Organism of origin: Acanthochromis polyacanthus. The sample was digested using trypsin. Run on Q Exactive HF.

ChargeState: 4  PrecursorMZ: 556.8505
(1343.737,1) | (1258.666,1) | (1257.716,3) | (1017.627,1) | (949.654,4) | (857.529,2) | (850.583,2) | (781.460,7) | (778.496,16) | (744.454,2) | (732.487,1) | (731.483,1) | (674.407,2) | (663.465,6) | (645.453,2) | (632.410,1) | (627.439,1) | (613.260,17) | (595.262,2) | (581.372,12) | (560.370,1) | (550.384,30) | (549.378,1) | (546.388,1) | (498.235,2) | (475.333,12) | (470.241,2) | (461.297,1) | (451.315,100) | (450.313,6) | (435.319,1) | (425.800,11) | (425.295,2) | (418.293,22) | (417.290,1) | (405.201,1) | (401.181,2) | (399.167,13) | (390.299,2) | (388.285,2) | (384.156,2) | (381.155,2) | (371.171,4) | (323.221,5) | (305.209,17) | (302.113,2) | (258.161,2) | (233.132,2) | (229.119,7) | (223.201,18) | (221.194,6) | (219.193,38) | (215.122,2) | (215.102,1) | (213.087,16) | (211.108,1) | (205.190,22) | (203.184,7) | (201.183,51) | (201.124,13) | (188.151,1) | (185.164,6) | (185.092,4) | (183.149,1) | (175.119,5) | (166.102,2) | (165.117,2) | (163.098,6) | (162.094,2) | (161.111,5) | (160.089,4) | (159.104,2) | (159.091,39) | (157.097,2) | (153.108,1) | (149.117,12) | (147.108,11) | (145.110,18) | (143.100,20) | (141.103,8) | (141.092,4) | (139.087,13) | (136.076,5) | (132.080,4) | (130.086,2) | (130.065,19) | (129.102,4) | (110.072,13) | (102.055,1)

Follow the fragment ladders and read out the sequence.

A precursor at m/z 556.8505 with charge 4+ means a neutral mass of 2223.373 Da.

y ladder (C-terminus first), start = water + proton (19.018):
y1 451.315: +432.297 = K(+304.21)
y2 550.384: +99.069 = V
y3 663.465: +113.081 = L/I
y4 778.496: +115.031 = D
The whole peptide (MH+) lies 1445.88 above the last y ion, matching a gap (residues unknown)

b ions read from the N-terminal end; the starting point is a proton (1.007):
b1 418.293: +417.286 = L/I with the terminal +304.21
b2 850.583: +432.290 = K(+304.21)
b3 949.654: +99.071 = V

b 949.654 plus y 778.496 differs from the neutral mass plus two protons by 497.24 = a gap (residues unknown)

Combined: [+304.2054]-LK[+304.2054]V(497.24 Da)DLVK[+304.2054]. These steps give only the mass of each gap. I and L are not distinguished.

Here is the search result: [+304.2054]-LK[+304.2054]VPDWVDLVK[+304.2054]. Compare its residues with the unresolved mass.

497.24 = PDWV (calculated 497.227)
The peptide's calculated mass is 2223.376 Da.

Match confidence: 99%
Annotation:
| m/z | ion |
|---|---|
| 159.091 | imm W |
| 305.209 | intact tag |
| 390.299 | a1 |
| 401.181 | internal DWV |
| 417.290 | b2-NH3^2 |
| 418.293 | b1 |
| 425.800 | b2^2 |
| 451.315 | y1 |
| 475.333 | b3^2 |
| 550.384 | y2 |
| 581.372 | b5^2 |
| 613.260 | internal PDWVD |
| 645.453 | y3-H2O |
| 663.465 | y3 |
| 674.407 | b6^2 |
| 744.454 | internal K[+304.2054]VPD |
| 778.496 | y4 |
| 781.460 | b8^2 |
| 850.583 | b2 |
| 949.654 | b3 |
| 1257.716 | y8-H2O |